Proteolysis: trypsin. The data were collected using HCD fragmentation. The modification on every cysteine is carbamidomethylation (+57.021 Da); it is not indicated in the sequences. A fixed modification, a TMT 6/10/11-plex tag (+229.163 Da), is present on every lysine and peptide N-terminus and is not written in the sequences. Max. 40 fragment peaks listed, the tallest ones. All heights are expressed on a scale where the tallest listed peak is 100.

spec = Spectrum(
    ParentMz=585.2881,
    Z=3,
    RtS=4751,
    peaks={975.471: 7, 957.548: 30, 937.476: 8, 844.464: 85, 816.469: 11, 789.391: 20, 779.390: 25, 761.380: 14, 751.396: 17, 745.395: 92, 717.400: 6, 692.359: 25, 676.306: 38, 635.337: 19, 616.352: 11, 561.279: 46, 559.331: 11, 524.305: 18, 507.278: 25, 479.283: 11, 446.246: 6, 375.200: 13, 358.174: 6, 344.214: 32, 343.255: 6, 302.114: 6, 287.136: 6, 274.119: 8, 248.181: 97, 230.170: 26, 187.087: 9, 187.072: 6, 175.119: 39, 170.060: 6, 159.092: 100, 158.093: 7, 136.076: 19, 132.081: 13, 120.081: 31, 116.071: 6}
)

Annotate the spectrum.
y1 +R (175.119); y3 +AE (375.200); y4 +W (561.279); y5 +D (676.306); y6 +L (789.391); y7 +W (975.471); b1 +N (344.214); b2 +Y (507.278); b3 +Q (635.337); b4 +G (692.359); b5 +S (779.390); y1-17 (158.093); y2-17 (287.136); y3-17 (358.174); b5-18 (761.380); a2 (479.283); a5 (751.396); int. SW (274.119); int. DW (302.114); imm(Y) (136.076); imm(W) (159.092); intact tag (230.170)

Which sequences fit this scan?
NYQGSWLDWAER [0.99]

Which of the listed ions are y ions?
y1, y3, y4, y5, y6 and y7.

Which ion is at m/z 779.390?
Ion b5 is the peak at m/z 779.390: the first 5 residues (NYQGS), charge 1+.